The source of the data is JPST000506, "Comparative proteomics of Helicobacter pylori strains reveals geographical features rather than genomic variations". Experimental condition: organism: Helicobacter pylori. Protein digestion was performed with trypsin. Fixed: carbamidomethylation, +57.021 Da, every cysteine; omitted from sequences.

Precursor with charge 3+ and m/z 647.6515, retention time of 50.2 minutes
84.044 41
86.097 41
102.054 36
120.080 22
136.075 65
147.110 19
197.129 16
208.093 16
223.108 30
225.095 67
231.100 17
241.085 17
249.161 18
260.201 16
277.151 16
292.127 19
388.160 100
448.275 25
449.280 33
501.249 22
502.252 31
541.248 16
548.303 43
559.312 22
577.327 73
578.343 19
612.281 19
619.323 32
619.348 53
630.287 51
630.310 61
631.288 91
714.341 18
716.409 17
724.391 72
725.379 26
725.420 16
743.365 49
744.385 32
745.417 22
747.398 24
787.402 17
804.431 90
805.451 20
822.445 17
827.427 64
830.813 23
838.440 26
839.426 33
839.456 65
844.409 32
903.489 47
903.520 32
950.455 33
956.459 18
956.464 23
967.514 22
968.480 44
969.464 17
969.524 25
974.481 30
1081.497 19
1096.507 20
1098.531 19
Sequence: SHYIELTEEN[+0.9840]FESTIK, low; else SHYIELTEENFESTIK picked at isotope +1, low
A deamidated peptide is hard to tell from a heavier isotope of the unmodified one.
From protein: Thioredoxin (trxA, P66928)
Protein positions: 2-17
Peak identities (best match):
* 147.110 = y1
* 260.201 = y2
* 448.275 = y4
* 577.327 = y5
* 724.391 = y6
* 839.426 = y7
* 968.480 = y8
* 225.095 = b2
* 388.160 = b3
* 501.249 = b4
* 630.287 = b5
* 743.365 = b6
* 844.409 = b7
* 559.312 = y5-H2O
* 950.455 = y8-H2O
* 612.281 = b5-H2O
* 725.379 = b6-H2O
* 84.044 = immonium E-H2O
* 86.097 = immonium L/I
* 102.054 = immonium E
* 120.080 = immonium F
* 136.075 = immonium Y